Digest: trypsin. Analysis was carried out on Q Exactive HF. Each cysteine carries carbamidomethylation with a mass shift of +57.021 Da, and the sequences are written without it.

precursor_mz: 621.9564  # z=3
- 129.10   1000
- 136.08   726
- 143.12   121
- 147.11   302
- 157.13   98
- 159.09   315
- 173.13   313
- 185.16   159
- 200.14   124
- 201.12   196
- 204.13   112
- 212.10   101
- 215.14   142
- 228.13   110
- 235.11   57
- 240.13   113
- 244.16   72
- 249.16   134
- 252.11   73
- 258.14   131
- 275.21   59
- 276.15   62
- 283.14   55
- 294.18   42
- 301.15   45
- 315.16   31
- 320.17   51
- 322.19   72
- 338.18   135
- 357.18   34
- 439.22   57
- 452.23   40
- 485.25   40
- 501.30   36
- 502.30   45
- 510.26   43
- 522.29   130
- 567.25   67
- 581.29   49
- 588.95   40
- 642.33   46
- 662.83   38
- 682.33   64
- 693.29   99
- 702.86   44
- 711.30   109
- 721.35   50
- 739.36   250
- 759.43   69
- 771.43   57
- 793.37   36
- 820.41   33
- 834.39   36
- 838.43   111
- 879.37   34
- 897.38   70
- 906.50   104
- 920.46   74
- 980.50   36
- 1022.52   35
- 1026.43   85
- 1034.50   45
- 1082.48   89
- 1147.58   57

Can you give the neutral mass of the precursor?
1862.847 Da, which is the difference m/z − 1.00728 multiplied by 3.

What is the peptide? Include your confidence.
HNTVDGSWEVGTAAYEK
ID confidence: 0.99

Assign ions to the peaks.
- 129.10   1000 y1-H2O
- 136.08   726 immonium Y
- 143.12   121 ?
- 147.11   302 y1
- 157.13   98 ?
- 159.09   315 immonium W
- 173.13   313 ?
- 185.16   159 ?
- 200.14   124 ?
- 201.12   196 ?
- 204.13   112 ?
- 212.10   101 ?
- 215.14   142 ?
- 228.13   110 ?
- 235.11   57 ?
- 240.13   113 ?
- 244.16   72 ?
- 249.16   134 ?
- 252.11   73 b2
- 258.14   131 y2-H2O
- 275.21   59 ?
- 276.15   62 y2
- 283.14   55 ?
- 294.18   42 ?
- 301.15   45 int(GTAA)
- 315.16   31 int(NTV)
- 320.17   51 ?
- 322.19   72 ?
- 338.18   135 ?
- 357.18   34 ?
- 439.22   57 y3
- 452.23   40 b4
- 485.25   40 ?
- 501.30   36 ?
- 502.30   45 ?
- 510.26   43 y4
- 522.29   130 ?
- 567.25   67 b5
- 581.29   49 y5
- 588.95   40 ?
- 642.33   46 ?
- 662.83   38 ?
- 682.33   64 y6
- 693.29   99 b7-H2O
- 702.86   44 ?
- 711.30   109 b7
- 721.35   50 y7-H2O
- 739.36   250 y7
- 759.43   69 ?
- 771.43   57 ?
- 793.37   36 ?
- 820.41   33 ?
- 834.39   36 ?
- 838.43   111 y8
- 879.37   34 b8-H2O
- 897.38   70 b8
- 906.50   104 ?
- 920.46   74 ?
- 980.50   36 ?
- 1022.52   35 ?
- 1026.43   85 b9
- 1034.50   45 ?
- 1082.48   89 ?
- 1147.58   57 ?